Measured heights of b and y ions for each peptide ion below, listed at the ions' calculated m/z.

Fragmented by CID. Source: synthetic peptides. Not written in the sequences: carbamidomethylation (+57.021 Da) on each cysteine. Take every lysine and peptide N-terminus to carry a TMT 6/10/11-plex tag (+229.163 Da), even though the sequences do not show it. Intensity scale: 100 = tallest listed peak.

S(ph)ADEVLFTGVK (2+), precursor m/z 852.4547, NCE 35
376.276	100	y1
390.744	2	y5++
397.169	8	b1
447.287	11	y6++
468.206	2	b2
475.344	15	y2
496.821	2	y7++
532.366	27	y3
561.342	28	y8++
583.233	21	b3
633.413	28	y4
654.374	20	y10++
712.275	33	b4
780.482	70	y5
811.344	86	b5
893.566	52	y6
924.428	40	b6
992.634	27	y7
1071.496	24	b7
1121.677	62	y8
1172.544	8	b8
1229.565	23	b9
1236.704	11	y9
1307.741	15	y10
1328.634	25	b10

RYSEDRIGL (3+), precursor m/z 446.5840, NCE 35
132.102	9	y1
189.123	30	y2
193.639	21	b1++
229.658	38	y4++
275.171	13	b2++
287.171	11	y5++
302.207	6	y3
318.687	15	b3++
383.208	81	b4++
386.271	11	b1
395.209	9	y7++
458.309	74	y4
476.740	6	y8++
518.772	13	b6++
549.335	4	b2
573.336	100	y5
575.314	13	b7++
603.825	57	b8++
702.378	28	y6
789.410	15	y7
880.436	2	b5
952.473	4	y8

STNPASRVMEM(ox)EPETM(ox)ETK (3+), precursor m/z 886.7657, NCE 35
477.323	12	y2
651.837	38	b10++
789.876	25	b12++
838.403	25	b13++
854.449	100	y5
902.924	12	b14++
1080.544	25	y7
1091.487	12	b17++

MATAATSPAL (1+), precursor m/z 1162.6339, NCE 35
361.211	3	b1
432.248	5	b2
533.295	13	b3
604.333	26	b4
675.370	38	b5
776.417	47	b6
802.430	2	y9
863.449	100	b7
960.502	2	b8
1031.539	36	b9

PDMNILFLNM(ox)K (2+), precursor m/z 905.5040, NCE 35
442.250	100	b2
573.290	50	b3
687.333	50	b4
800.417	75	b5
913.501	50	b6
1010.591	25	y6
1060.570	50	b7
1173.654	50	b8
1368.758	50	y9

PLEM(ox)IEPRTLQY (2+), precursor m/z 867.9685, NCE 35
440.307	4	b2
569.350	11	b3
606.336	3	b8++
704.861	3	y11++
713.402	4	b10++
716.385	4	b4
777.425	100	y6
829.469	5	b5
906.468	4	y7
958.512	37	b6
1019.552	4	y8
1166.587	5	y9
1295.630	3	y10
1408.714	1	y11

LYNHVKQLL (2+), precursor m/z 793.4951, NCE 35
343.254	10	b1
506.318	11	b2
540.840	1	y7++
607.377	27	b6++
620.361	13	b3
622.372	3	y8++
671.406	81	b7++
727.948	100	b8++
730.502	30	y4
757.419	18	b4
829.571	14	y5
856.488	20	b5
966.630	15	y6
1080.673	13	y7
1213.746	1	b6
1243.736	17	y8

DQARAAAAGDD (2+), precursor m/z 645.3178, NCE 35
345.197	51	b1
377.130	1	y4
386.219	3	b5++
421.738	5	b6++
457.256	8	b7++
473.256	2	b2
492.775	8	b8++
521.286	4	b9++
578.799	100	b10++
590.242	2	y7
700.394	2	b4
746.343	1	y8
817.380	3	y9
842.468	1	b6
913.505	2	b7
945.438	32	y10

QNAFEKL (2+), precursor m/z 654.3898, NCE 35
358.229	37	b1
472.272	38	b2
475.779	1	y6++
489.360	66	y2
543.309	35	b3
588.843	100	b6++
618.402	31	y3
690.377	25	b4
765.471	41	y4
819.420	62	b5
836.508	39	y5
950.551	63	y6

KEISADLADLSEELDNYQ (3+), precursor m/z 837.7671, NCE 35
310.140	4	y2
494.316	2	b5++
539.210	4	y4
551.829	7	b6++
608.371	11	b7++
643.890	24	b8++
652.294	7	y5
701.403	18	b9++
716.471	2	b2
757.945	47	b10++
781.336	9	y6
801.461	27	b11++
865.982	31	b12++
910.379	7	y7
930.504	47	b13++
987.624	56	b5
997.411	11	y8
1044.559	33	b15++
1101.581	58	b16++
1102.651	18	b6
1110.495	2	y9
1183.112	100	b17++
1225.522	4	y10

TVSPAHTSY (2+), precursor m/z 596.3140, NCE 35
182.081	2	y1
269.113	1	y2
331.218	2	b1
338.158	1	y6++
370.161	6	y3
411.737	43	b6++
430.286	5	b2
431.209	3	y8++
462.261	100	b7++
505.777	82	b8++
507.220	13	y4
517.318	11	b3
578.257	79	y5
614.371	2	b4
675.310	6	y6
685.408	42	b5
762.342	3	y7
822.467	20	b6
861.410	3	y8
923.515	1	b7
1010.547	2	b8

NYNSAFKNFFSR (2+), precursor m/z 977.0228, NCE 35
344.213	20	b1
409.219	7	y3
507.276	11	b2
514.298	5	y6++
556.288	7	y4
587.832	7	y7++
621.319	31	b3
623.351	4	y8++
642.361	20	b7++
666.867	15	y9++
670.331	25	y5
699.383	13	b8++
708.351	18	b4
723.888	7	y10++
772.917	33	b9++
779.389	24	b5
805.420	11	y11++
846.451	45	b10++
889.967	82	b11++
926.457	100	b6
1027.589	24	y6
1174.657	24	y7
1245.694	24	y8
1283.715	25	b7
1332.726	29	y9
1397.758	18	b8
1446.769	24	y10
1544.826	5	b9
1609.832	35	y11
1691.895	7	b10
1778.927	33	b11